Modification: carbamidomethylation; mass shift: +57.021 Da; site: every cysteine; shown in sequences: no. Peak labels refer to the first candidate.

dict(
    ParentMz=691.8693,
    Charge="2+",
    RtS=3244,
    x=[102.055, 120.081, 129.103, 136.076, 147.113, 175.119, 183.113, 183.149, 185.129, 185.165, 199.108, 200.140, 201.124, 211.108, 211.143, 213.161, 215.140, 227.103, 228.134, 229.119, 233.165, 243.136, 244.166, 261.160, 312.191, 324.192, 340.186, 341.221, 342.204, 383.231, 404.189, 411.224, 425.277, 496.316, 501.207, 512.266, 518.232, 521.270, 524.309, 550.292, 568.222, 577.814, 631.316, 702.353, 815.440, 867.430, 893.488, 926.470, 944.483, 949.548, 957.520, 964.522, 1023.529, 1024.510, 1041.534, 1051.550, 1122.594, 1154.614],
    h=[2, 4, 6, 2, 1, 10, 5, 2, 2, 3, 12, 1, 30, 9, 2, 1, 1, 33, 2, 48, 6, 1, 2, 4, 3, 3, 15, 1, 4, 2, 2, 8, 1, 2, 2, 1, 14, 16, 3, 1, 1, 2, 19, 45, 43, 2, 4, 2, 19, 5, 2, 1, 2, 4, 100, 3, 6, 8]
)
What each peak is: 175.119 y1 +R; 404.189 y3 +ND; 518.232 y4 +N; 631.316 y5 +I; 702.353 y6 +A; 815.440 y7 +I; 944.483 y8 +E; 1041.534 y9 +P; 521.270 y9++; 1154.614 y10 +L; 577.814 y10++; 229.119 b2 +EV; 342.204 b3 +L; 501.207 y4-NH3; 926.470 y8-H2O; 1023.529 y9-H2O; 1024.510 y9-NH3; 512.266 y9-H2O++; 211.108 b2-H2O; 324.192 b3-H2O; 550.292 b5-H2O; 102.055 a1; 201.124 a2; 183.149 internal-LP-CO; 185.129 internal-IA; 185.165 internal-VL-CO; 199.108 internal-PE-CO; 200.140 internal-IN-CO; 211.143 internal-LP; 213.161 internal-VL; 215.140 internal-EI-CO; 227.103 internal-PE; 228.134 internal-IN; 243.136 internal-EI; 340.186 internal-LPE; 411.224 internal-PEIA; 524.309 internal-PEIAI
Proposed peptides:
1) EVLPEIAINNDR | very high, 99%
Mods: none
Chemical formula: C59H99N17O21
Error: +2.8 ppm
Intensity explained: 88%
Bonds covered: 9 of 11
Protein's organism: Sordaria macrospora
Neutral mass: 1381.724 Da
Likely also present: FIASAGTYANLVR/2 at m/z 691.87, with 261.160 b2; 893.488 y8; 964.522 y9; 1051.550 y10; 1122.594 y11

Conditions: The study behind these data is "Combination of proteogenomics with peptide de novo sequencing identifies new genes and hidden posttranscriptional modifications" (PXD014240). Species of origin: Sordaria macrospora. Sample details: strain: R19027 (wild type); genotype: wild type; genome: PRJNA391581; material: mycelium; time: 7 days; medium: BMM liquid medium; method: trypsin digestion, pH 8. The sample was digested using trypsin.